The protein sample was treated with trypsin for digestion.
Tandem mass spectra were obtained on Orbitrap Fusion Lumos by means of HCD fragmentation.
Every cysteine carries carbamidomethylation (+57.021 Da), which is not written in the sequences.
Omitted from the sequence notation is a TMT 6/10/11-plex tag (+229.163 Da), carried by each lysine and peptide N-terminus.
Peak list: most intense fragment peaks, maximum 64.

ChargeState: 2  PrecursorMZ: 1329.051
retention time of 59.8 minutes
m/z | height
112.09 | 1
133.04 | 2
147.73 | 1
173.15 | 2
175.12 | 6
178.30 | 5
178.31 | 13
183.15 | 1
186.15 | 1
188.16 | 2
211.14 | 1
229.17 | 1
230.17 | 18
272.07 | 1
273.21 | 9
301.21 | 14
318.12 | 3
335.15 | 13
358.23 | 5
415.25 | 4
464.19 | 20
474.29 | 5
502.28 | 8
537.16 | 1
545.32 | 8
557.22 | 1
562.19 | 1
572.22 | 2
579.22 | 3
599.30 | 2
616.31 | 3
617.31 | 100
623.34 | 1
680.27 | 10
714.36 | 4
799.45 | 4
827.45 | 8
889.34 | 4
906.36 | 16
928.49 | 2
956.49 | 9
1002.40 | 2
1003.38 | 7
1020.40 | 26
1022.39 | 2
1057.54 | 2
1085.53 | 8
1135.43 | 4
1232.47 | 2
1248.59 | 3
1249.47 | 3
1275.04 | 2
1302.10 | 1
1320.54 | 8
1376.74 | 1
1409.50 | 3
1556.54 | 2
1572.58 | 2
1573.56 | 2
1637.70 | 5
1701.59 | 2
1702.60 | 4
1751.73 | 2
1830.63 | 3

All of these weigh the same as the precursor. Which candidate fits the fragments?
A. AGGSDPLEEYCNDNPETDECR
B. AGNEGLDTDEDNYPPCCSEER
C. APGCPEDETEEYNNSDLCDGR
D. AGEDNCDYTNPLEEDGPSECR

Candidate A.

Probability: 0.99
Ions assigned: {"175.12": "y1", "335.15": "y2", "464.19": "y3", "579.22": "y4", "680.27": "y5", "906.36": "y7", "1020.40": "y8", "1135.43": "y9", "1249.47": "y10", "1409.50": "y11", "1572.58": "y12", "301.21": "b1", "358.23": "b2", "415.25": "b3", "502.28": "b4", "617.31": "b5", "714.36": "b6", "827.45": "b7", "956.49": "b8", "1085.53": "b9", "1248.59": "b10", "1637.70": "b13", "1751.73": "b14", "318.12": "y2-NH3", "562.19": "y4-NH3", "889.34": "y7-NH3", "1002.40": "y8-H2O", "1003.38": "y8-NH3", "599.30": "b5-H2O", "273.21": "a1", "474.29": "a4", "799.45": "a7", "928.49": "a8", "1057.54": "a9", "1320.54": "parent-NH3(2+)", "183.15": "internal-PL-CO", "211.14": "internal-PL", "572.22": "internal-PETDE", "112.09": "imm R-NH3", "133.04": "imm C(cam)", "230.17": "tag ion"}